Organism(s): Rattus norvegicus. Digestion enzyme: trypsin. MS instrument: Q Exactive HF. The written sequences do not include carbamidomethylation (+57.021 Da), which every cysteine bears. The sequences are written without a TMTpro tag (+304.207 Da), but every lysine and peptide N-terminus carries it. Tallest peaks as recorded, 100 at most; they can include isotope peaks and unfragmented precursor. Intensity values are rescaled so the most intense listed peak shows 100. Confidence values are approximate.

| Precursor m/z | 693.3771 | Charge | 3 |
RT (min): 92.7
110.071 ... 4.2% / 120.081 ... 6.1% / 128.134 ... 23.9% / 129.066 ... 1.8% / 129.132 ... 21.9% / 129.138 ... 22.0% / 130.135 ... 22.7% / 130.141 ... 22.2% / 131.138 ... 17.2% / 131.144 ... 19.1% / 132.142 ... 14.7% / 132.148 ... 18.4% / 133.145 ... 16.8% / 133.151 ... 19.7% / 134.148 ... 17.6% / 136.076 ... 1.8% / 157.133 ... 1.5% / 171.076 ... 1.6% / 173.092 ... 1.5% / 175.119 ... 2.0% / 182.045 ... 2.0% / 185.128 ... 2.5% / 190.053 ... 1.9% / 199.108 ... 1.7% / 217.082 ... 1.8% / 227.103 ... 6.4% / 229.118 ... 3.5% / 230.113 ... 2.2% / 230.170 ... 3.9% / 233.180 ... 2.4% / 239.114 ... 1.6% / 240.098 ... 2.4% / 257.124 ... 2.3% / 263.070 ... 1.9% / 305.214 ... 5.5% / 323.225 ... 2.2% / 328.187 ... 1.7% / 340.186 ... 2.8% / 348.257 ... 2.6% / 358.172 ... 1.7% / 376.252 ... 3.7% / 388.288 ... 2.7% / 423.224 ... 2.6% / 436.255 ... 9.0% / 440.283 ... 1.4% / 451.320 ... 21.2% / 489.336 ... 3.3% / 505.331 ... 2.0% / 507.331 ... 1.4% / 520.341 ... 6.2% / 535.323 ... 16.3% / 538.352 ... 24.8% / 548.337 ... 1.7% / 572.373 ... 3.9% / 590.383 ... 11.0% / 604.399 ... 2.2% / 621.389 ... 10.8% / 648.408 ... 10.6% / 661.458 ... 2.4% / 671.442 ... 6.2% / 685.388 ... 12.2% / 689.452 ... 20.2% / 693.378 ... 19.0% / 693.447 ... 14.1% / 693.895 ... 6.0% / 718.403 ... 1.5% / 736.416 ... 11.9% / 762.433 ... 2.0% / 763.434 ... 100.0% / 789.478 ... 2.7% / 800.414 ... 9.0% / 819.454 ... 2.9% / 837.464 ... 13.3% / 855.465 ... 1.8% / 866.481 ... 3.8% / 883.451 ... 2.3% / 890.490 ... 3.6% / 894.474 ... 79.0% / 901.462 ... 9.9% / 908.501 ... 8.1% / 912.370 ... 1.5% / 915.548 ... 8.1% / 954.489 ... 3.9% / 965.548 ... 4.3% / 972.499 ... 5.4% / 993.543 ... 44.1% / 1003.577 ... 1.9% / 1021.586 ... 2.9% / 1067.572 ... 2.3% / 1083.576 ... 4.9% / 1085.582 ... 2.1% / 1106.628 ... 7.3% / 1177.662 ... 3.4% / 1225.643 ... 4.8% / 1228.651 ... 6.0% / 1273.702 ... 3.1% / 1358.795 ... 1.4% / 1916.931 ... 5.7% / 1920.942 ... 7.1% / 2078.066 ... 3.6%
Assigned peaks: 451.320 = y1 | 538.352 = y2 | 685.388 = y3 | 800.414 = y4 | 901.462 = y5 | 972.499 = y6 | 1085.582 = y7 | 436.255 = b1 | 535.323 = b2 | 648.408 = b3 | 763.434 = b4 | 894.474 = b5 | 993.543 = b6 | 1106.628 = b7 | 1177.662 = b8 | 520.341 = y2-H2O | 621.389 = y3-CH4SO | 736.416 = y4-CH4SO | 837.464 = y5-CH4SO | 883.451 = y5-H2O | 908.501 = y6-CH4SO | 954.489 = y6-H2O | 1021.586 = y7-CH4SO | 1067.572 = y7-H2O | 507.331 = a2 | 866.481 = a5 | 965.548 = a6 | 693.378 = prec+++ | 157.133 = internal LA-CO | 173.092 = internal AT | 185.128 = internal LA | 217.082 = internal TD | 229.118 = internal ID | 263.070 = internal DM[Oxidation] | 328.187 = internal VID | 305.214 = whole tag | 128.134 = tag reporter | 129.132 = tag reporter | 129.138 = tag reporter | 130.135 = tag reporter | 130.141 = tag reporter | 131.138 = tag reporter | 131.144 = tag reporter | 132.142 = tag reporter | 132.148 = tag reporter | 133.145 = tag reporter | 133.151 = tag reporter | 134.148 = tag reporter
Best candidate: MVIDMVLATDM[Oxidation]SK (0.99)
Chemical formula: C77[13C]14H158N16[15N]4O27S3
Share of listed intensity explained: 78%
Bonds covered: 12 of 12
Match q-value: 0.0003
Measured neutral mass: 2077.109 Da